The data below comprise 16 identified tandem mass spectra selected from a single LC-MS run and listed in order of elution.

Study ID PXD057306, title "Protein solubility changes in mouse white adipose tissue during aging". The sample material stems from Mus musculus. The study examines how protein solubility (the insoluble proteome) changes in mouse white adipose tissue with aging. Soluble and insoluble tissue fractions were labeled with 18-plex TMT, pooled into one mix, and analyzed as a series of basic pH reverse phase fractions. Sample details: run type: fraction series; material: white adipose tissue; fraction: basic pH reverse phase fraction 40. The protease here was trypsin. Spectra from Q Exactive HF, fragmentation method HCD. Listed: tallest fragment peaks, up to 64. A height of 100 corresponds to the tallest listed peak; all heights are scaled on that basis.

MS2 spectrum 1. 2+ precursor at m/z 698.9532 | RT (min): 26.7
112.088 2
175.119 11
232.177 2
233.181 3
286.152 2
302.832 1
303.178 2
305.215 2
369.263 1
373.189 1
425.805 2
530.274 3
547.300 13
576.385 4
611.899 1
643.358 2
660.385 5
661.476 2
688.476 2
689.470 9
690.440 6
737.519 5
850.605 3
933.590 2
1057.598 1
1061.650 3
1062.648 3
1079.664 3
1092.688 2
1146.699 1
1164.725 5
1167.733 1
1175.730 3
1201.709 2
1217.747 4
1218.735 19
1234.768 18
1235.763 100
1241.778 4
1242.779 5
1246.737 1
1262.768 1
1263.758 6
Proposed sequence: (+304.21)-K(+304.21)IAAMVR
Posterior probability: 85%
Modifications: a TMTpro tag on the N-terminus and a TMTpro tag on K1
Matched intensity: 20%
Precursor neutral mass: 1395.892 Da
Order taken from the database: A3-V6
Explained peaks: y1 175.119, y5 547.300, y6 660.385, b1 737.519, b2 850.605, b6 2+ 611.899, y5-NH3 530.274, y6-NH3 643.358, precursor-NH3 2+ 690.440, imm. R-NH3 112.088, intact tag 305.215

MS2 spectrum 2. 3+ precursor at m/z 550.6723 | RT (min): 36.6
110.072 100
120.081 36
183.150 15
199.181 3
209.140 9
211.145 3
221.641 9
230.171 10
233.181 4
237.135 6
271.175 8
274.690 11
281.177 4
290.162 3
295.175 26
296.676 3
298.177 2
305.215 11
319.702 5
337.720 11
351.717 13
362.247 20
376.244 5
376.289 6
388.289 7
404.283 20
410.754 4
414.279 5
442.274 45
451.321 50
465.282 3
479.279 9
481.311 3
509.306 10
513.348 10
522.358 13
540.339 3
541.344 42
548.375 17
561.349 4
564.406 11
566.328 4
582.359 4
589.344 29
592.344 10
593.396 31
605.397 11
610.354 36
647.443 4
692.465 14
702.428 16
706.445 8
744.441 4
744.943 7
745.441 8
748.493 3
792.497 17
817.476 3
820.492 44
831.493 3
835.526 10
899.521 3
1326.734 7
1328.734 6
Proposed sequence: (+304.21)-HFLIETGPK(+304.21)
Posterior probability: 99%
Modifications: a TMTpro tag on the N-terminus and a TMTpro tag on K9
Matched intensity: 46%
Precursor neutral mass: 1648.995 Da
Order taken from the database: I4-E5
Explained peaks: y1 451.321, y2 548.375, y2 2+ 274.690, y3 605.397, y4 706.445, b1 442.274, b1 2+ 221.641, b2 589.344, b2 2+ 295.175, b3 702.428, b3 2+ 351.717, y5-H2O 817.476, a1 414.279, a2 561.349, imm. H 110.072, imm. F 120.081, intact tag 305.215
Probable second peptide in the scan: (+304.21)-GFTPLHVAAK(+304.21) (3+), giving b2 509.306, y2 522.358, y3 593.396, b3 610.354, y4 692.465, b5 820.492

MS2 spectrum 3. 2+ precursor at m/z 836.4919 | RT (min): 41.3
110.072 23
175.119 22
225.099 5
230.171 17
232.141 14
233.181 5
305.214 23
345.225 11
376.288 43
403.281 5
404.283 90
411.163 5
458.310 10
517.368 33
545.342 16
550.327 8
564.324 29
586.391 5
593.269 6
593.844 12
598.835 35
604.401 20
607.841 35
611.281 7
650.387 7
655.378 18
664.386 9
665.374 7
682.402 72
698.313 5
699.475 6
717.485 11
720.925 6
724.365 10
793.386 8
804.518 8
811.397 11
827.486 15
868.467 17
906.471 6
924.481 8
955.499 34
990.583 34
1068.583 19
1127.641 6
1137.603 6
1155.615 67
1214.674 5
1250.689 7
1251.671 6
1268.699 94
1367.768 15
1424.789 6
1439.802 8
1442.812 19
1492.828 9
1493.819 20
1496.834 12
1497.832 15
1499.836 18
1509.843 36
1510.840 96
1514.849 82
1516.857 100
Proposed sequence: (+304.21)-VISLSGEHSIIGR
Posterior probability: 99%
Modifications: a TMTpro tag on the N-terminus
Matched intensity: 61%
Precursor neutral mass: 1670.969 Da
Order taken from the database: G6-E7
Explained peaks: y1 175.119, y2 232.141, y3 345.225, y4 458.310, y5 545.342, y6 682.402, y8 868.467, y9 955.499, y10 1068.583, y11 1155.615, y12 1268.699, b1 404.283, b2 517.368, b3 604.401, b4 717.485, b5 804.518, b7 990.583, b8 1127.641, b8 2+ 564.324, b9 1214.674, b9 2+ 607.841, b10 2+ 664.386, b11 2+ 720.925, y6-NH3 665.374, y11-H2O 1137.603, y12-H2O 1250.689, y12-NH3 1251.671, b3-H2O 586.391, b4-H2O 699.475, b9-H2O 2+ 598.835, b10-H2O 2+ 655.378, a1 376.288, precursor-H2O 2+ 827.486, internal-HS 225.099, internal-SGEH 411.163, imm. H 110.072, intact tag 305.214

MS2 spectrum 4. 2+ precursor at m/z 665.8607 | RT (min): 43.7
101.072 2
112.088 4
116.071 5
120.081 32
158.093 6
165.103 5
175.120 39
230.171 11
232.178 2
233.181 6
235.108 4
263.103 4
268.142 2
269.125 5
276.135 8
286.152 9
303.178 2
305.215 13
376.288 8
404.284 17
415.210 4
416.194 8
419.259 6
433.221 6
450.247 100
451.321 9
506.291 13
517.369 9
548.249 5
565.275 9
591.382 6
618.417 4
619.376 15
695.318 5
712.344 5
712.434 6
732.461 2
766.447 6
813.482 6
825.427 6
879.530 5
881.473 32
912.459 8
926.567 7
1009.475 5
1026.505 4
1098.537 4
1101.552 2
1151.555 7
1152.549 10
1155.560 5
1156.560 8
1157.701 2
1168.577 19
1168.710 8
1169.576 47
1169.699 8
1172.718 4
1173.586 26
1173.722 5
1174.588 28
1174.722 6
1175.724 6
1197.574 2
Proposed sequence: (+304.21)-NSLFDFQR
Posterior probability: 99%
Modifications: a TMTpro tag on the N-terminus
Matched intensity: 51%
Precursor neutral mass: 1329.707 Da
Order taken from the database: none
Explained peaks: y1 175.120, y2 303.178, y3 450.247, y4 565.275, y5 712.344, y6 825.427, y7 912.459, b1 419.259, b2 506.291, b3 619.376, b4 766.447, b5 881.473, y1-NH3 158.093, y2-NH3 286.152, y3-NH3 433.221, y4-NH3 548.249, y5-NH3 695.318, a3 591.382, internal-FD-CO 235.108, internal-FD 263.103, internal-FQ 276.135, imm. Q 101.072, imm. R-NH3 112.088, imm. F 120.081, intact tag 305.215

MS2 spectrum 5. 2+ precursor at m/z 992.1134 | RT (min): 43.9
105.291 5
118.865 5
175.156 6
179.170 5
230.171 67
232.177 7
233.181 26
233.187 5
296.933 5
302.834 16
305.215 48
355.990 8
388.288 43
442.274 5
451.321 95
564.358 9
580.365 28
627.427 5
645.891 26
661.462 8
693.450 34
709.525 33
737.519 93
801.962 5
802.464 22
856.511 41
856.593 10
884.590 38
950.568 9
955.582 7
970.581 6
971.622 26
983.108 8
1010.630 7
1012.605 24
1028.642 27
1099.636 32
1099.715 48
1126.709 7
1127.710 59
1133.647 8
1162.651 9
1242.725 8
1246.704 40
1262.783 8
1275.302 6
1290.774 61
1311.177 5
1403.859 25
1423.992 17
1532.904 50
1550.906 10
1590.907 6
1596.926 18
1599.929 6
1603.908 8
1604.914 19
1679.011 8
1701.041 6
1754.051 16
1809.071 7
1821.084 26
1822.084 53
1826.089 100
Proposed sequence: (+304.21)-K(+304.21)FSGVYLEK(+304.21)
Posterior probability: 99%
Modifications: a TMTpro tag on the N-terminus, a TMTpro tag on K1 and a TMTpro tag on K9
Matched intensity: 59%
Precursor neutral mass: 1982.212 Da
Order taken from the database: none
Explained peaks: y1 451.321, y2 580.365, y3 693.450, y4 856.511, y5 955.582, y6 1012.605, y7 1099.636, y8 1246.704, b1 737.519, b2 884.590, b3 971.622, b4 1028.642, b5 1127.710, b5 2+ 564.358, b6 1290.774, b6 2+ 645.891, b7 1403.859, b8 1532.904, b4-H2O 1010.630, a1 709.525, a2 856.593, a5 1099.715, a6 1262.783, precursor-H2O 2+ 983.108, intact tag 305.215

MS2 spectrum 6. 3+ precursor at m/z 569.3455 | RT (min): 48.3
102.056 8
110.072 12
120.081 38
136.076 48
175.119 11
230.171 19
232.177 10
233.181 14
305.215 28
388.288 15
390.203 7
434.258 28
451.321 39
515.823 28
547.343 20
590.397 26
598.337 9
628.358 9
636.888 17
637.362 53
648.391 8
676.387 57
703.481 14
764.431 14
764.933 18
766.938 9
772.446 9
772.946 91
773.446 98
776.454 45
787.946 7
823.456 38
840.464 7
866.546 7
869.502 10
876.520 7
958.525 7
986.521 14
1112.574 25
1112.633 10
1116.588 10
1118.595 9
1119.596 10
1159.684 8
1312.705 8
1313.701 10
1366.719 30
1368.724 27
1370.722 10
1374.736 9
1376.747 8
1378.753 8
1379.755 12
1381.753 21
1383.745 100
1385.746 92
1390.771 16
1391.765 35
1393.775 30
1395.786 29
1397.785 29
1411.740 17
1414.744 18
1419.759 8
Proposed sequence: (+304.21)-ELEFYLRK(+304.21)
Posterior probability: 99%
Modifications: a TMTpro tag on the N-terminus and a TMTpro tag on K8
Matched intensity: 30%
Precursor neutral mass: 1705.015 Da
Order taken from the database: L6-R7
Explained peaks: y1 451.321, y5 2+ 515.823, y6 1159.684, y7 2+ 636.888, b1 434.258, b2 547.343, b3 676.387, b4 823.456, b5 986.521, b7 2+ 628.358, y2-NH3 590.397, y3-NH3 703.481, y4-NH3 866.546, a3 648.391, a5 958.525, internal-LEF 390.203, imm. E 102.056, imm. F 120.081, imm. Y 136.076, intact tag 305.215

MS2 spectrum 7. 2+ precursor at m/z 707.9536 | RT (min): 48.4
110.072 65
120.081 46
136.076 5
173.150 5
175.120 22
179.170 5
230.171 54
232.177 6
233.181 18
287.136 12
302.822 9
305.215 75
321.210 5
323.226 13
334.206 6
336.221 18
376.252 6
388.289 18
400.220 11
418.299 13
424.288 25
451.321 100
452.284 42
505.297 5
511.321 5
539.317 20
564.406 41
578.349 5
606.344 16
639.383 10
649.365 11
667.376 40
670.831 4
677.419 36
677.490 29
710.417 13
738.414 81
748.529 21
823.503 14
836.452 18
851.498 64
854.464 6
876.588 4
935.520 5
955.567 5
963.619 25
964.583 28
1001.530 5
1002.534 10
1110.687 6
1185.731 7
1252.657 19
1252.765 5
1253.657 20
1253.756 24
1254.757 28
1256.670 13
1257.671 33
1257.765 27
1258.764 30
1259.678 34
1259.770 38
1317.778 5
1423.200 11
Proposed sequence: (+304.21)-FSQALLK(+304.21)
Posterior probability: 99%
Modifications: a TMTpro tag on the N-terminus and a TMTpro tag on K7
Matched intensity: 51%
Precursor neutral mass: 1413.893 Da
Order taken from the database: none
Explained peaks: y1 451.321, y2 564.406, y3 677.490, y4 748.529, y5 876.588, y6 963.619, b1 452.284, b2 539.317, b3 667.376, b4 738.414, b5 851.498, b6 964.583, b3-H2O 649.365, a1 424.288, a2 511.321, a3 639.383, a4 710.417, a5 823.503, internal-SQA 287.136, internal-SQAL 400.220, imm. F 120.081, intact tag 305.215

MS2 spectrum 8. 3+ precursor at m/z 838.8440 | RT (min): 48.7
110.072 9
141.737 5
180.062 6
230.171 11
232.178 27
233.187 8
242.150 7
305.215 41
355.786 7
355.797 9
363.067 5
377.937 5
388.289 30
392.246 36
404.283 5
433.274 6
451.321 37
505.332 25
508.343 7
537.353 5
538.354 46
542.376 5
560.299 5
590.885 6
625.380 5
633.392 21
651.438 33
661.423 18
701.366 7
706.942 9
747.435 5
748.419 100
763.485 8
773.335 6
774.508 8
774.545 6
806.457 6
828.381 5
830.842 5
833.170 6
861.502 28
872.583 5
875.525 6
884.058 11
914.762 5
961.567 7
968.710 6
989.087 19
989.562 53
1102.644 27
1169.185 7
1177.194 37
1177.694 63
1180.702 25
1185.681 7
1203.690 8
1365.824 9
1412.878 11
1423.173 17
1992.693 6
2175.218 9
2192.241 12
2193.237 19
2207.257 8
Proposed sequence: (+304.21)-SLQDLQLTNNK(+304.21)ISK(+304.21)
Posterior probability: 99%
Modifications: a TMTpro tag on the N-terminus, a TMTpro tag on K11 and a TMTpro tag on K14
Matched intensity: 55%
Precursor neutral mass: 2513.510 Da
Order taken from the database: none
Explained peaks: y1 451.321, y2 538.354, y3 651.438, y4 2+ 542.376, y7 1412.878, y7 2+ 706.942, y8 2+ 763.485, y10 2+ 884.058, b1 392.246, b2 505.332, b3 633.392, b4 748.419, b5 861.502, b6 989.562, b7 1102.644, b8 1203.690, b12 2+ 989.087, y5-NH3 2+ 590.885, b8-H2O 1185.681, a6 961.567, precursor-NH3 3+ 833.170, internal-LQ 242.150, intact tag 305.215

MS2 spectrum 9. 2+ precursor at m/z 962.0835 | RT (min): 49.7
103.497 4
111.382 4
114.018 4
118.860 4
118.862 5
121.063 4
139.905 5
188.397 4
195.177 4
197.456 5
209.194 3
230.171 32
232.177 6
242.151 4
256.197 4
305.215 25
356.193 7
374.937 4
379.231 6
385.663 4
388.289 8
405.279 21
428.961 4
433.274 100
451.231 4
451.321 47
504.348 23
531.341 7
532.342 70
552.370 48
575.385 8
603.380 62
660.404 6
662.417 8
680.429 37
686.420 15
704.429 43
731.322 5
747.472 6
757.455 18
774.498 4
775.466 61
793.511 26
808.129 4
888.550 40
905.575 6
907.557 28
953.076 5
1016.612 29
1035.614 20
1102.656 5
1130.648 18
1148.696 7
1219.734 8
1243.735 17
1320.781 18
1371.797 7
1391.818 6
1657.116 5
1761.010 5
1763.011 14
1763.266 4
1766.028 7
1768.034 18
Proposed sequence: (+304.21)-QVATALQNLQTK(+304.21)
Posterior probability: 99%
Modifications: a TMTpro tag on the N-terminus and a TMTpro tag on K12
Matched intensity: 81%
Precursor neutral mass: 1922.152 Da
Order taken from the database: none
Explained peaks: y1 451.321, y2 552.370, y3 680.429, y4 793.511, y5 907.557, y6 1035.614, y7 1148.696, y8 1219.734, y9 1320.781, y10 1391.818, b1 433.274, b2 532.342, b3 603.380, b4 704.429, b5 775.466, b6 888.550, b7 1016.612, b8 1130.648, b9 1243.735, b10 1371.797, y3-H2O 662.417, b4-H2O 686.420, b5-H2O 757.455, a1 405.279, a2 504.348, a3 575.385, a5 747.472, a8 1102.656, precursor-H2O 2+ 953.076, internal-LQ 242.151, internal-LQN 356.193, intact tag 305.215

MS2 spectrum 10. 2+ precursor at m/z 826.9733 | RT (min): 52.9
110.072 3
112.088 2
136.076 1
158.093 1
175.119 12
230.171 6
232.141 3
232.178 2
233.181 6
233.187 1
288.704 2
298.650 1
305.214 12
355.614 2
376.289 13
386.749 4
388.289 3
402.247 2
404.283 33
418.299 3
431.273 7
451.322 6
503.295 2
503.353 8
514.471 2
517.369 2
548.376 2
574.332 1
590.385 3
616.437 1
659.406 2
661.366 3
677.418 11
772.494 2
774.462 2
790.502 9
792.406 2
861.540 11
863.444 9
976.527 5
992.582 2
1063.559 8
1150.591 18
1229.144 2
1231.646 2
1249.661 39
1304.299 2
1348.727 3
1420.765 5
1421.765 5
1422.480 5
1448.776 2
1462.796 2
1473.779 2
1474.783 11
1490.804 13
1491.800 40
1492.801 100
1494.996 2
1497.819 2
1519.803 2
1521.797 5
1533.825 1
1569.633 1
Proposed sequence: (+304.21)-VVSSIAMSATAVGR
Posterior probability: 99%
Modifications: a TMTpro tag on the N-terminus
Matched intensity: 45%
Precursor neutral mass: 1651.932 Da
Order taken from the database: A11-V12
Explained peaks: y1 175.119, y2 232.141, y4 402.247, y5 503.295, y6 574.332, y7 661.366, y8 792.406, y9 863.444, y10 976.527, y11 1063.559, y12 1150.591, y13 1249.661, b1 404.283, b2 503.353, b3 590.385, b4 677.418, b5 790.502, b6 861.540, b7 992.582, y1-NH3 158.093, y13-H2O 1231.646, b4-H2O 659.406, b5-H2O 772.494, a1 376.289, imm. R-NH3 112.088, intact tag 305.214

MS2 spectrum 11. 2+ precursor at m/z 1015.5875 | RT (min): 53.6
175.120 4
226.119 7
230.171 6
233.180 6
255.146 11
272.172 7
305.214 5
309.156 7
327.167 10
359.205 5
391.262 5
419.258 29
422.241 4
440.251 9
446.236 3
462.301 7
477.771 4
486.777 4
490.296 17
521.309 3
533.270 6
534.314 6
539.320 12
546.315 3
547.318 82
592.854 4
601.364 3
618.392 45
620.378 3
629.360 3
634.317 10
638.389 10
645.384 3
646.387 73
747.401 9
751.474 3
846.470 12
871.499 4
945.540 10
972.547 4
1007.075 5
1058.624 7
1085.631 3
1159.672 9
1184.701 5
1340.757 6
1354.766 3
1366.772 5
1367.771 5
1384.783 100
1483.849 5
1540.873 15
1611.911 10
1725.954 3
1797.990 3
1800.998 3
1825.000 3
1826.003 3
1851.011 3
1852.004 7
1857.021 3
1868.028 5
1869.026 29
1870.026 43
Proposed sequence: (+304.21)-NAGVPQTLVVITSSSPR
Posterior probability: 99%
Modifications: a TMTpro tag on the N-terminus
Matched intensity: 77%
Precursor neutral mass: 2029.160 Da
Order taken from the database: P5-Q6
Explained peaks: y1 175.120, y2 272.172, y3 359.205, y4 446.236, y5 533.270, y6 634.317, y7 747.401, y8 846.470, y9 945.540, y10 1058.624, y11 1159.672, y13 1384.783, y14 1483.849, y15 1540.873, y16 1611.911, b1 419.258, b2 490.296, b3 547.318, b4 646.387, b6 871.499, b7 972.547, b8 1085.631, b9 1184.701, y2-NH3 255.146, y13-H2O 1366.772, b4-NH3 629.360, a1 391.262, a2 462.301, a4 618.392, precursor-NH3 2+ 1007.075, internal-PQ 226.119, internal-PQT-H2O 309.156, internal-PQT 327.167, internal-PQTL 440.251, internal-PQTLV 539.320, internal-PQTLVV 638.389, intact tag 305.214, y13-H2O isotope 1367.771

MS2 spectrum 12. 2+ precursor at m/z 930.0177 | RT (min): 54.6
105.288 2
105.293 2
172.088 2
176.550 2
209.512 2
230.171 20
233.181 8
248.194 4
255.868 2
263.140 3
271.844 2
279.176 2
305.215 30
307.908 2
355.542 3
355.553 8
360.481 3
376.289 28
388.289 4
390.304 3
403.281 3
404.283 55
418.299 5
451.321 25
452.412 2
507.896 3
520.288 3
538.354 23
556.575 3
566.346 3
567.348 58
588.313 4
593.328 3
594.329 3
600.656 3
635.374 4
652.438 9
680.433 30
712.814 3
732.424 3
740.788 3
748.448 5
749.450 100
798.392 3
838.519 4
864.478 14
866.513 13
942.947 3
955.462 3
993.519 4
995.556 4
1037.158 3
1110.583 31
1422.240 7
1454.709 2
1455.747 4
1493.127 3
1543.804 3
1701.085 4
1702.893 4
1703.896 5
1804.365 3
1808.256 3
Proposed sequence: (+304.21)-VYLWEDPNSK(+304.21)
Posterior probability: 99%
Modifications: a TMTpro tag on the N-terminus and a TMTpro tag on K10
Matched intensity: 73%
Precursor neutral mass: 1858.021 Da
Order taken from the database: P7-N8
Explained peaks: y1 451.321, y2 538.354, y4 749.450, y5 864.478, y6 993.519, y9 1455.747, b1 404.283, b2 567.348, b3 680.433, b4 866.513, b5 995.556, b6 1110.583, y3-NH3 635.374, y4-NH3 732.424, a1 376.289, a3 652.438, a4 838.519, intact tag 305.215

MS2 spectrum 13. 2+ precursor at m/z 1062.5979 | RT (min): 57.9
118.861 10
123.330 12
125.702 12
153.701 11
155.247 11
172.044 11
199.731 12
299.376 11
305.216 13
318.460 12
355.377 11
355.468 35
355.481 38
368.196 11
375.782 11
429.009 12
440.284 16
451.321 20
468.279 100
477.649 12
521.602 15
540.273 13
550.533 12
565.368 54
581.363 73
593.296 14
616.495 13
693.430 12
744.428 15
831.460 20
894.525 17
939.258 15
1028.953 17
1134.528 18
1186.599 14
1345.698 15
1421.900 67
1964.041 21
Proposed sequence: (+304.21)-YLYSGQTLDTLGGK(+304.21)
Posterior probability: 99%
Modifications: a TMTpro tag on the N-terminus and a TMTpro tag on K14
Matched intensity: 43%
Precursor neutral mass: 2123.181 Da
Order taken from the database: G5-L8, T10-L11
Explained peaks: y1 451.321, y3 565.368, y6 894.525, b1 468.279, b2 581.363, b3 744.428, b4 831.460, b9 1345.698, a1 440.284, intact tag 305.216

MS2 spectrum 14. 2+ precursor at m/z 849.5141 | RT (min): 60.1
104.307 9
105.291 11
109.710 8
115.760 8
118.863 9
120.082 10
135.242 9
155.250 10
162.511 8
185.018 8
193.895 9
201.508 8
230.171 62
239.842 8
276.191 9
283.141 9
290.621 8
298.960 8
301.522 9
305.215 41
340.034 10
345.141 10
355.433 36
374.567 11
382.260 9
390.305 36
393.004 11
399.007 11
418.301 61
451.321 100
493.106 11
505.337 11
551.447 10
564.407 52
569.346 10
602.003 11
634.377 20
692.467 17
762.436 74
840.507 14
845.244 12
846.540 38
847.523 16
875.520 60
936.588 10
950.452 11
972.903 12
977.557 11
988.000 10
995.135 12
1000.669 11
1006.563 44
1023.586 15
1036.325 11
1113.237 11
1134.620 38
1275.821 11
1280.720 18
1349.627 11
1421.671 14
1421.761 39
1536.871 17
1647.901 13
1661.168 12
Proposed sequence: (+304.21)-ISEQLMQLK(+304.21)
Posterior probability: 99%
Modifications: a TMTpro tag on the N-terminus and a TMTpro tag on K9
Matched intensity: 50%
Precursor neutral mass: 1697.014 Da
Order taken from the database: none
Explained peaks: y1 451.321, y2 564.407, y3 692.467, y5 936.588, y8 1280.720, b1 418.301, b2 505.337, b3 634.377, b4 762.436, b5 875.520, b6 1006.563, b7 1134.620, a1 390.305, a5 847.523, precursor-H2O 2+ 840.507, internal-SEQ 345.141, intact tag 305.215

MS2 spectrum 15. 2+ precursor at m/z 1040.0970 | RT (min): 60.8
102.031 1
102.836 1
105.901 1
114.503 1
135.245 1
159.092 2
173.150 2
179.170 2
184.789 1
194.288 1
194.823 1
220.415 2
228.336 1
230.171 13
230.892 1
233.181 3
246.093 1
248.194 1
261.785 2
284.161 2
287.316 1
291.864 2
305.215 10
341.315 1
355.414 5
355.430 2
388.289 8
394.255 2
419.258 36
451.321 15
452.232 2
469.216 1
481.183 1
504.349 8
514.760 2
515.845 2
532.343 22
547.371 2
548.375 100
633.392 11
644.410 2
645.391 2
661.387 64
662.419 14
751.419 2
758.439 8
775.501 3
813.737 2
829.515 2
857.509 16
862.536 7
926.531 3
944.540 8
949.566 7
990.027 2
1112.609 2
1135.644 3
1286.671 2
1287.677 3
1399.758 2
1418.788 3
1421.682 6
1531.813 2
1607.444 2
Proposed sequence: (+304.21)-NLEPVSWSSLNPK(+304.21)
Posterior probability: 99%
Modifications: a TMTpro tag on the N-terminus and a TMTpro tag on K13
Matched intensity: 81%
Precursor neutral mass: 2078.179 Da
Order taken from the database: none
Explained peaks: y1 451.321, y2 548.375, y3 662.419, y4 775.501, y5 862.536, y6 949.566, y7 1135.644, y10 1418.788, b1 419.258, b2 532.343, b3 661.387, b4 758.439, b5 857.509, b6 944.540, b11 1531.813, y3-H2O 644.410, y3-NH3 645.391, b6-H2O 926.531, b7-H2O 1112.609, b9-H2O 1286.671, b10-H2O 1399.758, a2 504.349, a3 633.392, a5 829.515, internal-PVS 284.161, imm. W 159.092, intact tag 305.215, b9-H2O isotope 1287.677

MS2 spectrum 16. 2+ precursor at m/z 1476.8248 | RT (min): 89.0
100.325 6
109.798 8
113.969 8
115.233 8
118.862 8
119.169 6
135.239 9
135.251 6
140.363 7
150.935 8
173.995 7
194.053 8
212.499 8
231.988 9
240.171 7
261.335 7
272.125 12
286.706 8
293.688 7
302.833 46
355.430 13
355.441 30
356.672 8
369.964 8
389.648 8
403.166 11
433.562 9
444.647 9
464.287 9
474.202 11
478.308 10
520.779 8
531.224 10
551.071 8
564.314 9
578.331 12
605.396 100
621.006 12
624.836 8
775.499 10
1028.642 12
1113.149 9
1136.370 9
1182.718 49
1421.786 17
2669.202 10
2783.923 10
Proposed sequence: (+42.01)-ASAMAGAGPAPGLPVAGGPVVPGPGVGIPGK(+304.21)
Posterior probability: 90%
Modifications: acetylation on the N-terminus and a TMTpro tag on K31
Matched intensity: 37%
Precursor neutral mass: 2951.635 Da
Order taken from the database: A1-A3, A7-V21, P22-G23, P24-V26, G27-I28, P29-K31
Explained peaks: y3 605.396, y5 775.499, y8 1028.642, y10 1182.718, b3 272.125, b4 403.166, b5 474.202, b6 531.224, internal-PGLPV 464.287